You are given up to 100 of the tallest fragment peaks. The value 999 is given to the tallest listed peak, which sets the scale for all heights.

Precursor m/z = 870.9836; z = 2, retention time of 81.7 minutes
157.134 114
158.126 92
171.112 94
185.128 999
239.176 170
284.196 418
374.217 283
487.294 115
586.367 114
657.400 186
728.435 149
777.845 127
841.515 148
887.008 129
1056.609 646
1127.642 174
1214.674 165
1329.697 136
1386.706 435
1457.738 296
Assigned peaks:
- y3, 374.22
- y4, 487.29
- y5, 586.37
- y6, 657.40
- y7, 728.44
- y8, 841.52
- y11, 1056.61
- y12, 1127.64
- y13, 1214.67
- y14, 1329.70
- y15, 1386.71
- y16, 1457.74
- b2, 185.13
- b3, 284.20
- a2, 157.13
- internal AV, 171.11
Top candidate: IAVAGDSAGGTIAAVIAQR - 99%
PTMs: none
Elemental formula: C74H129N23O25
Bonds covered: 13 of 18
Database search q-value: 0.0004
Precursor neutral mass: 1739.953 Da

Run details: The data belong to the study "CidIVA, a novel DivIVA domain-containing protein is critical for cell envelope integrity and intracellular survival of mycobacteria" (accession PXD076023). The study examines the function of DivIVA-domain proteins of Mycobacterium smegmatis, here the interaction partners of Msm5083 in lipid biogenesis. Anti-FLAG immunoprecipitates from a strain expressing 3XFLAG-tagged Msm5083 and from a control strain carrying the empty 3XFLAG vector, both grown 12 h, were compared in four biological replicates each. Experimental condition: organism: Mycobacterium smegmatis; material: cell lysate immunoprecipitate; treatment: anti-FLAG pull-down; time: 12 h growth. The sample was digested using trypsin. Which instrument and fragmentation? orbitrap and HCD.